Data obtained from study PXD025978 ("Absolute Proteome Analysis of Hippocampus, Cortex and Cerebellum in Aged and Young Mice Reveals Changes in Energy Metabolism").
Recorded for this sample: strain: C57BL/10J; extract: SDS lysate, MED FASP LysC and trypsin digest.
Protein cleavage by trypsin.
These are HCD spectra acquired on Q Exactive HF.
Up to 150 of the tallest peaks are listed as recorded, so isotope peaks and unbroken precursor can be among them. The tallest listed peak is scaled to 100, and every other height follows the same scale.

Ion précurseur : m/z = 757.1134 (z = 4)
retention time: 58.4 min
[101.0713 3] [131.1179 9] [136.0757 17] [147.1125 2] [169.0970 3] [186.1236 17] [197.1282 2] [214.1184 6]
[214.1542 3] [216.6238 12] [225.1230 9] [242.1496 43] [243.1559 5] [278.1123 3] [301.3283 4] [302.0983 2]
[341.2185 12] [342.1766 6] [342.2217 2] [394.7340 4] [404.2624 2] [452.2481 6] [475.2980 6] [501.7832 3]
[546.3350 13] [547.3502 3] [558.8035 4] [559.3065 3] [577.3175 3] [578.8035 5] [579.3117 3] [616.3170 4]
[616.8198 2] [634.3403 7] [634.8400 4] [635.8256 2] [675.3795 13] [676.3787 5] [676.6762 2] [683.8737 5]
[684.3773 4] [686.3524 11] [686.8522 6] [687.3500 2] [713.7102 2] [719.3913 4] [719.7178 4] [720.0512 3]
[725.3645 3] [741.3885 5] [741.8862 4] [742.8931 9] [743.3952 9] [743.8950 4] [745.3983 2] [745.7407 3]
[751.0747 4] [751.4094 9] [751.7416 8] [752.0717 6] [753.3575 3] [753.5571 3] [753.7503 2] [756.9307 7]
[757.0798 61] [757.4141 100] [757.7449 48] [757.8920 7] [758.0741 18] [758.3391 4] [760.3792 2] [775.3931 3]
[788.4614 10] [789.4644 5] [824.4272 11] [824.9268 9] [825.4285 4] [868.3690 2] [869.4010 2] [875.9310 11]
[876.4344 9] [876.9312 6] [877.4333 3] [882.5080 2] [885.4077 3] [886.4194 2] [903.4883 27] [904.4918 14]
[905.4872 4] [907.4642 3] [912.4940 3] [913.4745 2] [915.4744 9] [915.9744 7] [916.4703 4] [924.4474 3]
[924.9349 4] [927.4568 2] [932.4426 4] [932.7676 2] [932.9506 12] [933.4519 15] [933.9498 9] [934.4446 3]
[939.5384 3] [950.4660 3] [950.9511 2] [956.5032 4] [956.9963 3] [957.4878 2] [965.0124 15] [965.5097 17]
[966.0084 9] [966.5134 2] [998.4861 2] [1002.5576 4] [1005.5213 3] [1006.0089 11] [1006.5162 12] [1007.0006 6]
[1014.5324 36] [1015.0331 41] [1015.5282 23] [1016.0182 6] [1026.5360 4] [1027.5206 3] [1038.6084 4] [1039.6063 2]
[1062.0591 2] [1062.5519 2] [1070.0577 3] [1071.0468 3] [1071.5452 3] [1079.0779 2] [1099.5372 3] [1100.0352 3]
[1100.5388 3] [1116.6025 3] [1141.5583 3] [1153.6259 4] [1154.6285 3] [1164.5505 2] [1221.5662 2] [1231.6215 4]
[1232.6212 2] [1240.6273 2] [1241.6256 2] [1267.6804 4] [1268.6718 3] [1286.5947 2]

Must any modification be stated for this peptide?
None.

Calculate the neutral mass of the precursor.
3024.424 Da, i.e. (m/z − 1.00728) × 4.

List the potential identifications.
NVQLEDEGIYNCYITNPPDRHRGHGK
Chance of being right: 99%

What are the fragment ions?
147.11  y1+
578.80  y10++
635.83  y11++
686.35  y12++
742.89  y13++
824.43  y14++
875.93  y15++
932.95  y16++
1099.54  y19++
1221.57  y21++
214.12  b2+
342.18  b3+
998.49  b9+
924.45  y16-NH3++
868.37  b8-NH3+
186.12  a2+
302.10  int(DEG)
101.07  immonium Q
136.08  immonium Y
686.85  y12++ isotope
687.35  y12++ 2nd isotope
743.40  y13++ isotope
743.90  y13++ 2nd isotope
824.93  y14++ isotope
825.43  y14++ 2nd isotope
876.43  y15++ isotope
876.93  y15++ 2nd isotope
877.43  y15++ 3rd isotope
933.45  y16++ isotope
933.95  y16++ 2nd isotope
934.44  y16++ 3rd isotope
1100.04  y19++ isotope
1100.54  y19++ 2nd isotope
Likely also present: LQVVGRAGTGVDNVDLEAATRK, charge 3, m/z 757.08; its peaks: b2+ 242.15, b3+ 341.22, y3+ 404.26, y4+ 475.30, y5+ 546.34, y6+ 675.38, y7+ 788.46, y8+ 903.49, b10+ 939.54, y9+ 1002.56, b11+ 1038.61, y10+ 1116.60, b12+ 1153.63, y11+ 1231.62, b13+ 1267.68